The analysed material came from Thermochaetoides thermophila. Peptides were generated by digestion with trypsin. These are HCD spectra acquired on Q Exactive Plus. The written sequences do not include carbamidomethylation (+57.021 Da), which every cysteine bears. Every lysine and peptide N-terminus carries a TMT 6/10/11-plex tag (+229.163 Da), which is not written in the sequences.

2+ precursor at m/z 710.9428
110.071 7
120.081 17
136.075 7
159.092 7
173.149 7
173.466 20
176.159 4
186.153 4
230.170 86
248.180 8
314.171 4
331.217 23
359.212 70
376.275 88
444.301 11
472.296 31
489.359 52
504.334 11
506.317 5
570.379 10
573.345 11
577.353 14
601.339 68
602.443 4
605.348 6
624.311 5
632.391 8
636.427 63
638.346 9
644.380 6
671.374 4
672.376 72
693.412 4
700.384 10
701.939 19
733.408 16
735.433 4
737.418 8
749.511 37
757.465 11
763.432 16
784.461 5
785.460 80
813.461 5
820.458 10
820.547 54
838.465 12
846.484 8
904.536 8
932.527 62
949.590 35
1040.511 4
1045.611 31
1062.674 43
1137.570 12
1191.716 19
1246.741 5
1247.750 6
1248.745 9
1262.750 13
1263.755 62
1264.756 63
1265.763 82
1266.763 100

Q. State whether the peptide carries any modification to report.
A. None to report.

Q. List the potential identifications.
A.
1. ELEALFLK [high]

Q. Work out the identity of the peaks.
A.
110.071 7 ?
120.081 17 imm F
136.075 7 ?
159.092 7 ?
173.149 7 ?
173.466 20 ?
176.159 4 ?
186.153 4 ?
230.170 86 intact tag
248.180 8 ?
314.171 4 internal LEA
331.217 23 a1
359.212 70 b1
376.275 88 y1
444.301 11 a2
472.296 31 b2
489.359 52 y2
504.334 11 ?
506.317 5 ?
570.379 10 ?
573.345 11 a3
577.353 14 ?
601.339 68 b3
602.443 4 ?
605.348 6 ?
624.311 5 ?
632.391 8 ?
636.427 63 y3
638.346 9 ?
644.380 6 a4
671.374 4 ?
672.376 72 b4
693.412 4 ?
700.384 10 ?
701.939 19 precursor-H2O^2
733.408 16 ?
735.433 4 ?
737.418 8 ?
749.511 37 y4
757.465 11 a5
763.432 16 ?
784.461 5 ?
785.460 80 b5
813.461 5 ?
820.458 10 ?
820.547 54 y5
838.465 12 ?
846.484 8 ?
904.536 8 a6
932.527 62 b6
949.590 35 y6
1040.511 4 ?
1045.611 31 b7
1062.674 43 y7
1137.570 12 ?
1191.716 19 ?
1246.741 5 ?
1247.750 6 ?
1248.745 9 ?
1262.750 13 ?
1263.755 62 ?
1264.756 63 ?
1265.763 82 ?
1266.763 100 ?
Further peaks fit a co-eluting peptide: GFGFVTLASEEMQQK (3+), giving y2 504.334, y3 632.391, b4 638.346, b5 737.418, y4 763.432, b6 838.465